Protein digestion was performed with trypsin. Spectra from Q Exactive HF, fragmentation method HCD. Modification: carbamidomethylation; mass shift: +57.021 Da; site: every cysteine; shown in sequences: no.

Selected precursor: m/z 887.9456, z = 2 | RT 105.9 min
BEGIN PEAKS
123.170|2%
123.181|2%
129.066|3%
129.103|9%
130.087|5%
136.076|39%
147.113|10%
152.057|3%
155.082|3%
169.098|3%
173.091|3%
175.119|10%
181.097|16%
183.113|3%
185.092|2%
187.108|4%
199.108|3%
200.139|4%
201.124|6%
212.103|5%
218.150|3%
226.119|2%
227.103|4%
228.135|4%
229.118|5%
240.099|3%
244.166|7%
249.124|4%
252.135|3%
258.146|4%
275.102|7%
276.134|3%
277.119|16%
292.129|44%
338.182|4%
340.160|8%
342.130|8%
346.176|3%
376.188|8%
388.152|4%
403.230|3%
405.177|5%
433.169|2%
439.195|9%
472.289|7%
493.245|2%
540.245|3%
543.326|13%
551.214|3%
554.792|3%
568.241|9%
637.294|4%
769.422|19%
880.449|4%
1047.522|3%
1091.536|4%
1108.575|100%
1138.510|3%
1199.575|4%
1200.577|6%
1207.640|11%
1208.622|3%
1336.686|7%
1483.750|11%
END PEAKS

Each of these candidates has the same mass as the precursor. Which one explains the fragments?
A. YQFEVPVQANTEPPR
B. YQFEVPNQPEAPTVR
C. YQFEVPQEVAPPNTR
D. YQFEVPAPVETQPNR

The answer is B.

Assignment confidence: confident, 99%
Ion assignments: immonium Y at 136.08, int AP at 169.10, y1 at 175.12, int PT-H2O at 181.10, int TV-H2O at 183.11, int PT at 199.11, int TV at 201.12, int PN at 212.10, int QP at 226.12, int PE at 227.10, int EV at 229.12, int FE-CO at 249.12, b2-NH3 at 275.10, int QF at 276.13, int FE at 277.12, b2 at 292.13, int PNQ at 340.16, int FEV at 376.19, int QFE at 405.18, b3 at 439.20, y4 at 472.29, a4 at 540.25, y5 at 543.33, b4-NH3 at 551.21, y10++ at 554.79, b4 at 568.24, int PNQPEA at 637.29, y7 at 769.42, y8-NH3 at 880.45, y10 at 1108.58, y11 at 1207.64, y12 at 1336.69, y13 at 1483.75